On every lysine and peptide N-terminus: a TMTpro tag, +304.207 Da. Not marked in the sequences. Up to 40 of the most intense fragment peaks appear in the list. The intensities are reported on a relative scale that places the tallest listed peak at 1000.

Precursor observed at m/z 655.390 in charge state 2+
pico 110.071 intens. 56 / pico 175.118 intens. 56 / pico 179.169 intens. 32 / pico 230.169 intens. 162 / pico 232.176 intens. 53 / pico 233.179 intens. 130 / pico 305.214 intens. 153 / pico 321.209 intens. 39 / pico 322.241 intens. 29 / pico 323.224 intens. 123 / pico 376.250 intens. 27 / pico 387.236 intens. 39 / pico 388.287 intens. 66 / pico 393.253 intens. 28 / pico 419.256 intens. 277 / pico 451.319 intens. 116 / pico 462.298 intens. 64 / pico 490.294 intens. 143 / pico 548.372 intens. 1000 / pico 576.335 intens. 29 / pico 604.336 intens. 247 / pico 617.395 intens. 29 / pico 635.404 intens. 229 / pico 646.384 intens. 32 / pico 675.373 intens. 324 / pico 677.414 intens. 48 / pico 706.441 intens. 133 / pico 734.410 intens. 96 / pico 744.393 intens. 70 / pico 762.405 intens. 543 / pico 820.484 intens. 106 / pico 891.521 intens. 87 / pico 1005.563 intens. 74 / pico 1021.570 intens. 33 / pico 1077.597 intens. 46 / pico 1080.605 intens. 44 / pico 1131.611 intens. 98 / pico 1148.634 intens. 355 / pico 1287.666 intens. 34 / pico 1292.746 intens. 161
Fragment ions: 451.319 [y1 +K]; 548.372 [y2 +P]; 635.404 [y3 +S]; 706.441 [y4 +A]; 820.484 [y5 +N]; 891.521 [y6 +A]; 419.256 [b1 +N]; 490.294 [b2 +A]; 604.336 [b3 +N]; 675.373 [b4 +A]; 762.405 [b5 +S]; 617.395 [y3-H2O]; 744.393 [b5-H2O]; 462.298 [a2]; 734.410 [a5]; 646.384 [prec-H2O++]; 305.214 [intact tag]
Ranking:
1. NANASPK, probability 0.99
Elemental formula: C44[13C]14H98N12[15N]4O17 | Theoretical neutral mass: 1308.7647 Da | Explained intensity: 67% | Cleavages seen: 6 of 6 | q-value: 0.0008

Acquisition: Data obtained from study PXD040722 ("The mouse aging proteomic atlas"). The sample was taken from Mus musculus. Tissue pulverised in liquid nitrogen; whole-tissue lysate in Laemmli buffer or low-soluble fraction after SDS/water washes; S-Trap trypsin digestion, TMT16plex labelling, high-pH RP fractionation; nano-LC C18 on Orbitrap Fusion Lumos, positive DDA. Conditions of this sample: strain: C57BL/6J; genotype: wild type; mixed in run: ages 6, 15, 24 and 30 months. Protease for the digest: trypsin. Instrument used: Orbitrap Fusion Lumos.